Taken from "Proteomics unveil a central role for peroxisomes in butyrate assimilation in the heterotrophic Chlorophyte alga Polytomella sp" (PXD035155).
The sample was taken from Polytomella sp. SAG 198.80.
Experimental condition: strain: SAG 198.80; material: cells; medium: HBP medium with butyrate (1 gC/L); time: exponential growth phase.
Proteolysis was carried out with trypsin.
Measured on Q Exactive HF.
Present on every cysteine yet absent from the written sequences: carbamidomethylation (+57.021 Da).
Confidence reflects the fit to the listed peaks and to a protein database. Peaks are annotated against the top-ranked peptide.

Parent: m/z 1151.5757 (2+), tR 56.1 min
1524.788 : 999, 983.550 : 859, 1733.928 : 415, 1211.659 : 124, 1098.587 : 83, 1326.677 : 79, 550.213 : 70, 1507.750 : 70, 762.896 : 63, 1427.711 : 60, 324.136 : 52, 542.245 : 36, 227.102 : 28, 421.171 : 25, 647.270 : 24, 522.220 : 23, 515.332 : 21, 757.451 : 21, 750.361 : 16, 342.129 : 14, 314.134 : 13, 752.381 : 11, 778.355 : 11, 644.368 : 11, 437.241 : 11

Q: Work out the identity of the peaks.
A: 1524.788 y13; 983.550 y8; 1211.659 y10; 1098.587 y9; 1326.677 y11; 550.213 b5-H2O; 1507.750 y13-NH3; 762.896 y13++; 1427.711 y12; 542.245 internal-PTDLD; 227.102 b2; 421.171 b4-H2O; 647.270 b6-H2O; 515.332 y4; 757.451 y6; 750.361 a7; 342.129 b3; 314.134 a3; 778.355 b7; 644.368 y5; 437.241 internal-PEPL

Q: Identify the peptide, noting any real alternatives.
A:
1. EPDPEPLPTDLDPEIENLIR, confident, 99%